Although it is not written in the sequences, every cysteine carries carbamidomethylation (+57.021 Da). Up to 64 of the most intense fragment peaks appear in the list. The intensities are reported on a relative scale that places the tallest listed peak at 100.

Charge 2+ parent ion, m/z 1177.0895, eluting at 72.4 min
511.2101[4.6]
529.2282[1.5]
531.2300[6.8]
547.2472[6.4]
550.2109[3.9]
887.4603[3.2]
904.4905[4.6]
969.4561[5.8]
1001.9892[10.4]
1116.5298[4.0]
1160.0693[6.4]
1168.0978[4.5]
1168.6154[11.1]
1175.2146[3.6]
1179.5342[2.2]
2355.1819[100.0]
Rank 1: ENGFVQIVNDADFTDKNIVSK, possible, 60%
Measured neutral mass: 2352.164 Da
Explained peaks: 547.25 b5 | 887.46 b8 | 1001.99 b18-H2O 2+ | 1116.53 b10 | 1168.10 p-H2O 2+

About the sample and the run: The specimen is from Flavobacterium johnsoniae. Experimental condition: medium: CYE medium. The proteins were cleaved with trypsin. Mass spectrometer used: timsTOF Pro.